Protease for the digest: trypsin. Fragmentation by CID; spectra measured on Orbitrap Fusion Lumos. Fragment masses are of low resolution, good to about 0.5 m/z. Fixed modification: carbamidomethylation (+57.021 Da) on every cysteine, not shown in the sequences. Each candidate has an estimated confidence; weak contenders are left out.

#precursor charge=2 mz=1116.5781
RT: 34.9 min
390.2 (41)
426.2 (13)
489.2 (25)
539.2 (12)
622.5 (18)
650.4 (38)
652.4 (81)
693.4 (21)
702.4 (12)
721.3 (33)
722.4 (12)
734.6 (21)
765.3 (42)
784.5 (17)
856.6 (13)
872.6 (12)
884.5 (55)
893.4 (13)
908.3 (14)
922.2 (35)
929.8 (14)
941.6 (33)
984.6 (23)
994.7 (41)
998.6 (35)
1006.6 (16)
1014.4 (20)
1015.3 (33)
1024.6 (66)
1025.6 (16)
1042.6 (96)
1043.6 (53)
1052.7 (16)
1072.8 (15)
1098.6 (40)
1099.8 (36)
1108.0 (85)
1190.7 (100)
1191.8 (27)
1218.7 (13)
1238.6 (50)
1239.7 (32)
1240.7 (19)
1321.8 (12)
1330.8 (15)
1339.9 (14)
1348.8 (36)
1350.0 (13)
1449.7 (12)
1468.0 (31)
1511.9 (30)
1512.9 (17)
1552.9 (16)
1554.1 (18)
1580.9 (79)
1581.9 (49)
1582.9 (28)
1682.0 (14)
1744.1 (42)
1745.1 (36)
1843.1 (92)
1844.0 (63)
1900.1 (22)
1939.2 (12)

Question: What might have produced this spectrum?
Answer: RHEQVAYGTPVTQIYVGEGK, 99%

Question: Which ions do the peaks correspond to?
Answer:
390.2: y4
489.2: y5
622.5: a5
650.4: b5
652.4: y6
693.4: a6
721.3: b6
722.4: b6 13C
734.6: b13++
765.3: y7
856.6: a7
872.6: b15++
884.5: b7
893.4: y8
922.2: b16++
941.6: b8
994.7: y9
1015.3: b18++
1024.6: b9-H2O
1042.6: b9
1043.6: b9 13C
1108.0: prec-H2O++
1190.7: y11
1191.8: y11 13C
1238.6: b11
1239.7: b11 13C
1321.8: b12-H2O
1330.8: y13-H2O
1339.9: b12
1348.8: y13
1350.0: y13 13C
1449.7: b13-H2O
1468.0: b13
1511.9: y14
1512.9: y14 13C
1552.9: a14
1580.9: b14
1581.9: b14 13C
1682.0: y16
1744.1: b15
1745.1: b15 13C
1843.1: b16
1844.0: b16 13C
1900.1: b17
1939.2: y18

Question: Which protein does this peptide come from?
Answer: Membrane protein (H641_07377, U1EVR4), residues 174 to 193 (not unique: other genes encoding it, 1).

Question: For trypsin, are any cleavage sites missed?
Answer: Missed after R1; count 1.